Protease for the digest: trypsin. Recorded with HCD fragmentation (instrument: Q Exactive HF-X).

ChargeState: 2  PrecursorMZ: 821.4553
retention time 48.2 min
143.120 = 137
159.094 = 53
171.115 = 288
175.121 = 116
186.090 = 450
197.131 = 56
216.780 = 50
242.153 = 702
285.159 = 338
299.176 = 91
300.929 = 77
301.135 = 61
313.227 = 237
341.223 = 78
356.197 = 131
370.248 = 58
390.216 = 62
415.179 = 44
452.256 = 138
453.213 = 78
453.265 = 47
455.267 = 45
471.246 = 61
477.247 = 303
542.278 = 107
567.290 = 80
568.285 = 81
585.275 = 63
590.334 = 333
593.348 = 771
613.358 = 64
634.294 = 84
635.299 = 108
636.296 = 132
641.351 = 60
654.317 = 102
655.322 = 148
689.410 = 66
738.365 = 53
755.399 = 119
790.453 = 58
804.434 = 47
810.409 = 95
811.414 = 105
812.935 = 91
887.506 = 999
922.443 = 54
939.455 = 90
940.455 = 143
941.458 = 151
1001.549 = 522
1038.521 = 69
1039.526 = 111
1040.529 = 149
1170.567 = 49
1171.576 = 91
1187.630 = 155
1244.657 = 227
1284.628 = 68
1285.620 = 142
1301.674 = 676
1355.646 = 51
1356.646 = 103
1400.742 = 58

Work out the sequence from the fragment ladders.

Precursor (2+) at m/z 821.4553: neutral mass 1640.896 Da.

Reading the y ions from the C-terminus, with water plus a proton (19.018) as the start:
y1 175.121: +156.103 = R
y3 390.216: +215.095 = possibly N + T, or Q + S (order not shown)
y4 477.247: +87.031 = S
y5 590.334: +113.087 = L/I
y7 790.453: +200.119 = possibly L/I + S, or T + V (order not shown)
y8 887.506: +97.053 = P
y9 1001.549: +114.043 = N
y10 1187.630: +186.081 = W
y11 1244.657: +57.027 = G
y12 1301.674: +57.017 = G
y13 1400.742: +99.068 = V
Mass difference, last y ion to MH+: 241.16 = possibly K + L/I, or L/I + Q (order not shown)

We read the b series from the N-terminus, starting from a proton (1.007):
b2 171.115: +170.108 = possibly A + V, or G + L/I (order not shown)
b3 242.153: +71.038 = A
b4 341.223: +99.070 = V
b ion 455.267: +114.044 = a gap consistent with N, or G + G
b ion 641.351: +186.084 = W
b ion 755.399: +114.048 = N

What the steps support is {170.108}AVGGWNP{200.119}LS{215.095}R; they leave the rest open. Any L could be I.

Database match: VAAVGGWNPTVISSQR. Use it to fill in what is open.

- VA: calculated 170.106, observed 170.108
- TV: calculated 200.116, observed 200.119
- SQ: calculated 215.091, observed 215.095
Its calculated mass is 1640.863 Da, and the precursor gives 1640.896.

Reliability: strong
What each peak is: 143.120 a2, 159.094 immonium W, 171.115 b2, 175.121 y1, 242.153 b3, 285.159 int. AVGG, 299.176 int. AAVG, 301.135 int. WN, 313.227 a4, 341.223 b4, 390.216 y3, 415.179 int. GGWN, 455.267 b6, 477.247 y4, 590.334 y5, 613.358 a7, 641.351 b7, 738.365 b8-NH3, 755.399 b8, 790.453 y7, 812.935 p-NH3++, 887.506 y8, 1001.549 y9, 1187.630 y10, 1244.657 y11, 1301.674 y12, 1400.742 y13